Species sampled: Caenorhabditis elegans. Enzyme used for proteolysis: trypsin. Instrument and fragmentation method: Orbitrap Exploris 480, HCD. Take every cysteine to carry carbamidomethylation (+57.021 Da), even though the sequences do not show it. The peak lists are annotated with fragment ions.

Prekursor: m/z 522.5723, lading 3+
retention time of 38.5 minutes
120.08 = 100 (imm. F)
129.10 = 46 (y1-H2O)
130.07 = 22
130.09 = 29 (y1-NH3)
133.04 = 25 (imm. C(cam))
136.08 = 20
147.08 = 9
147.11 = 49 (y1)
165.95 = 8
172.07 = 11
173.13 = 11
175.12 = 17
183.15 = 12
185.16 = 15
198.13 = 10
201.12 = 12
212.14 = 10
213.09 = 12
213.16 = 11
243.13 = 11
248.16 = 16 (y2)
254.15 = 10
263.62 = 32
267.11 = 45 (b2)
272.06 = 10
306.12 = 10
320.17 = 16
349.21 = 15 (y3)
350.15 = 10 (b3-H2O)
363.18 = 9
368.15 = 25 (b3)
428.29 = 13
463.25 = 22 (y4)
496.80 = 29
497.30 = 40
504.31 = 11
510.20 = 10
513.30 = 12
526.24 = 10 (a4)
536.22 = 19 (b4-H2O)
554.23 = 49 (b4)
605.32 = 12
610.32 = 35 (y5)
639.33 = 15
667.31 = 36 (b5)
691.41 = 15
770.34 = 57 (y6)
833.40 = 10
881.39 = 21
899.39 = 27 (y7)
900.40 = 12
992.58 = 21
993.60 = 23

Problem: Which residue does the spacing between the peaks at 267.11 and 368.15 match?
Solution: The spacing of 101.04 matches threonine (T), whose residue mass is 101.05.

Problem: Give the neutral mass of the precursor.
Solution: Subtract 1.00728 from the m/z and multiply the result by 3: 1564.695 Da.

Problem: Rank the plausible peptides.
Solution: HETWLECFNTTK (secure, 99%)

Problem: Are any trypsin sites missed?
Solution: No missed sites.

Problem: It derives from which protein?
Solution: Uncharacterized protein T05H10.4 (T05H10.4, Q09348), residues 155 to 166 (not unique: other genes encoding it, 1).

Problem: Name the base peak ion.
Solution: The peak at m/z 120.08 is assigned to imm. F, which represents the immonium ion of phenylalanine.